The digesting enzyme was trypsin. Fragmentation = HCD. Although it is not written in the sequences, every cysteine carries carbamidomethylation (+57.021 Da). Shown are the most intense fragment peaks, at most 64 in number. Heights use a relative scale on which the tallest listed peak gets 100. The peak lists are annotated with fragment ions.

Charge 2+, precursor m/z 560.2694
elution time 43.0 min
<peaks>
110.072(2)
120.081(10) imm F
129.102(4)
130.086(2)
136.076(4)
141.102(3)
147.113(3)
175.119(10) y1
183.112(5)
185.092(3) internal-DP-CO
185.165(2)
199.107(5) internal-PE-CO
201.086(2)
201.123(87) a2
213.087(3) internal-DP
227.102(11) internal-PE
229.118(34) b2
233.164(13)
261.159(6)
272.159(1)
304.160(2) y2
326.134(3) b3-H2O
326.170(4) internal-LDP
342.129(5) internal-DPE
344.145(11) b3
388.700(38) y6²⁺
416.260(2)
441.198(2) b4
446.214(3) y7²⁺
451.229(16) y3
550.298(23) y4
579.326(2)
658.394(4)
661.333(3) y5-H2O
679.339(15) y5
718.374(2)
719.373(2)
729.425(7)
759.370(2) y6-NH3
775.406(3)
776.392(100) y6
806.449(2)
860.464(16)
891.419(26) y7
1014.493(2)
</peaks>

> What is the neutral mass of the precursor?
The value is 1118.524 Da, the product of (m/z − 1.00728) and 2.

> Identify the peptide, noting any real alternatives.
DLDPEVFQ[Deamidated]R (secure)

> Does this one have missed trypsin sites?
None.

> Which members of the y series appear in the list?
y1, y2, y3, y4, y5, y6 and y7.

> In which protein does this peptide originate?
E3 ubiquitin-protein ligase UBR4 (UBR4, Q5T4S7), residues 2564 to 2572.